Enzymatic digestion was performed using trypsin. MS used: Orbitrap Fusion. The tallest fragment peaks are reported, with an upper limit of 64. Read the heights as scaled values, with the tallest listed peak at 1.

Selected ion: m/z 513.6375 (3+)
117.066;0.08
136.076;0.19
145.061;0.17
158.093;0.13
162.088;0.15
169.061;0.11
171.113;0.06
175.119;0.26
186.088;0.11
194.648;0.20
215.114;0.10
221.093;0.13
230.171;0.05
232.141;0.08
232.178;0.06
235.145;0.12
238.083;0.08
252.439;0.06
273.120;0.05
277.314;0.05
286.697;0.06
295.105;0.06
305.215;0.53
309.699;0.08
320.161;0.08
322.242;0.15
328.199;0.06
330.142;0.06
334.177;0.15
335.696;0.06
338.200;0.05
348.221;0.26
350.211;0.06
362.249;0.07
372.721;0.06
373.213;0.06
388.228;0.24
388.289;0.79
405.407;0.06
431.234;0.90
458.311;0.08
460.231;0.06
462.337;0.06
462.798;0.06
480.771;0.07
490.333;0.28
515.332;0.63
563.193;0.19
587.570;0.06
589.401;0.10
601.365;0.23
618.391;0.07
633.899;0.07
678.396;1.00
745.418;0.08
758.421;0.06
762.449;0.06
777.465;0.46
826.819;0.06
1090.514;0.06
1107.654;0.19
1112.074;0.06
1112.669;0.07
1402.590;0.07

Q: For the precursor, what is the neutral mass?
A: 1537.891 Da, the result of (m/z minus 1.00728) times 3.

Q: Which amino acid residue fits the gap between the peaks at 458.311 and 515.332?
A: The peaks are 57.021 apart, matching glycine (G) with residue mass 57.021.

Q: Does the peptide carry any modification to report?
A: Yes, specifically a TMTpro tag on K5.

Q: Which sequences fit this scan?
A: SGQGK[TMTpro]VYGLIGR (99%)

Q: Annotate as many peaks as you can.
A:
678.396: y6
515.332: y5
305.215: whole tag
777.465: y7
175.119: y1
136.076: Imm-Y
145.061: b2
334.177: internal-YGL
158.093: y1-17
215.114: y2-17
589.401: internal-GK[TMTpro]V
458.311: y4
117.066: a2
745.418: b5-17
232.141: y2
320.161: internal-VYG
618.391: internal-QGK[TMTpro]
633.899: y9^2
328.199: y3-17
330.142: b4
762.449: b5
373.213: b5-17^2
372.721: b5-18^2
273.120: b3

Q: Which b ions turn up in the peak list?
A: b2, b3, b4 and b5.

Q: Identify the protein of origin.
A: Misshapen-like kinase 1 (Mink1, Q9JM52), residues 1022 to 1033.

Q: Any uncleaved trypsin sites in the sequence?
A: 1, on the C-terminal side of K5.